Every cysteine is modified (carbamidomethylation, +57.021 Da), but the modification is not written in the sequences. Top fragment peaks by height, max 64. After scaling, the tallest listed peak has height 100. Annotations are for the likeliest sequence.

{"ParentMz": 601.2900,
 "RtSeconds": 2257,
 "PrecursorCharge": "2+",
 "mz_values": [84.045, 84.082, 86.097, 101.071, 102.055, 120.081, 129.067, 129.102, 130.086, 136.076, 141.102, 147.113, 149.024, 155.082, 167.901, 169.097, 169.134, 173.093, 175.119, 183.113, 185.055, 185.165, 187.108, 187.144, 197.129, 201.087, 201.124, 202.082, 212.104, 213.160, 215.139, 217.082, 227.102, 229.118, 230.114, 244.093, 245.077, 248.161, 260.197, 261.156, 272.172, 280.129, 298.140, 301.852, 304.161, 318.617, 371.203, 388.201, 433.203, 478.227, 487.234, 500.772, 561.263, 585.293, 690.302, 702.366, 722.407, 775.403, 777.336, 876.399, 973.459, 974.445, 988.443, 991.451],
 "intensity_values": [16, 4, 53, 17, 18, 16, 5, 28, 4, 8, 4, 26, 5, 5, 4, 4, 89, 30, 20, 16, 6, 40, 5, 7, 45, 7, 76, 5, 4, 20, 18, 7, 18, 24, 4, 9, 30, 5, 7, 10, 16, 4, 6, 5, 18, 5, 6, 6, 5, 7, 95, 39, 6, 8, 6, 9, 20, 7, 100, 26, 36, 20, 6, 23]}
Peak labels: 777.336 y6; 487.234 y8²⁺; 201.124 a2; 86.097 immonium L/I; 973.459 y8; 876.399 y7; 229.118 b2; 175.119 y1; 304.161 y2; 102.055 immonium E; 101.071 immonium Q; 84.045 immonium E-H2O; 478.227 y8-H2O²⁺; 561.263 y4; 690.302 y5; 433.203 y3
Peptide call: DLPVSEQQ[Deamidated]ER, good
Calculated monoisotopic mass: 1200.5622 Da
Species: Homo sapiens
Order not fixed by the main ion series: D1-L2

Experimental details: Sample origin: Homo sapiens. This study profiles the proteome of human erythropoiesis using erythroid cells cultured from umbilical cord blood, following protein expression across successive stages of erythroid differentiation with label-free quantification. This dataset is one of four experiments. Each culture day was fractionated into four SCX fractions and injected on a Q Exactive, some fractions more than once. The digest was prepared with trypsin. Acquired with HCD fragmentation.